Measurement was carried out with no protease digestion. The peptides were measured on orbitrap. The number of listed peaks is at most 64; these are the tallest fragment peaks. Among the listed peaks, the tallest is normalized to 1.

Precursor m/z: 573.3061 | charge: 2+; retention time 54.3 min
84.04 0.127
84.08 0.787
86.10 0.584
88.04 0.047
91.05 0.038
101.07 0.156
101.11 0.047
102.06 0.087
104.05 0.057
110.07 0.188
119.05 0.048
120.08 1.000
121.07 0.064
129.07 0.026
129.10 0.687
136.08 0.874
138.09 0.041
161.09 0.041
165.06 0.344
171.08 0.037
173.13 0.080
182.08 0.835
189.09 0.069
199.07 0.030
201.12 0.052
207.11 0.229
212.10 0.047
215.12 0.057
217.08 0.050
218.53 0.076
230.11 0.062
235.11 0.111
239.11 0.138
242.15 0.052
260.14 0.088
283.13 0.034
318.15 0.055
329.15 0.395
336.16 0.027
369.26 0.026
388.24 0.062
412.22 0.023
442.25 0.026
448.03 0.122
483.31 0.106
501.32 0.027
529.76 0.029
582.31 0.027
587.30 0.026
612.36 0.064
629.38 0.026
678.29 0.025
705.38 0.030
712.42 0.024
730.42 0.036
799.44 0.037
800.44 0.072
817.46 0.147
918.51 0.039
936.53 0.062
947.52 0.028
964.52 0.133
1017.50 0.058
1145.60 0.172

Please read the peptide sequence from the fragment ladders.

The precursor has m/z 573.3061 and charge 2+, which gives a neutral mass of 1144.598 Da.

y fragments, read from the C-terminus, starting with one water and one proton (19.018):
y1 182.08: +163.06 = Y
y2 329.15: +147.07 = F
y 1017.50: +688.35 = residues not identified by this step
From the last y ion to the whole peptide (MH+): 128.10 = K

The b series is read from the N-terminus and starts from a proton (1.007):
b2 260.14: +259.13 = tentatively K + M, order unknown
b3 388.24: +128.10 = K
b4 501.32: +113.08 = L/I
b5 629.38: +128.06 = Q
b6 730.42: +101.04 = T
b7 817.46: +87.04 = S
b8 964.52: +147.06 = F
How far from the last b ion to MH+ minus water? 163.07 = Y

The complement of y 1017.50 lies 131.03 from b 260.14: M

Record: peptide KMKIQTSFY, matched; mass 1144.595 Da, calculated. The mass differences alone cannot distinguish L from I.

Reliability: confident, 99%
Fragment matches: 84.04 = imm Q-NH3, 84.08 = imm K-NH3, 86.10 = imm L/I, 101.07 = imm Q, 101.11 = a1+, 104.05 = imm M, 120.08 = imm F, 136.08 = imm Y, 161.09 = TS-CO internal, 171.08 = TS-H2O internal, 182.08 = y1+, 189.09 = TS internal, 207.11 = SF-CO internal, 212.10 = QT-H2O internal, 230.11 = QT internal, 235.11 = SF internal, 242.15 = IQ internal, 260.14 = b2+, 318.15 = TSF-H2O internal, 329.15 = y2+, 336.16 = TSF internal, 388.24 = b3+, 483.31 = b4-H2O+, 501.32 = b4+, 612.36 = b5-NH3+, 629.38 = b5+, 712.42 = b6-H2O+, 730.42 = b6+, 799.44 = b7-H2O+, 800.44 = b7-NH3+, 817.46 = b7+, 936.53 = a8+, 947.52 = b8-NH3+, 964.52 = b8+, 1017.50 = y8+, 1145.60 = precursor+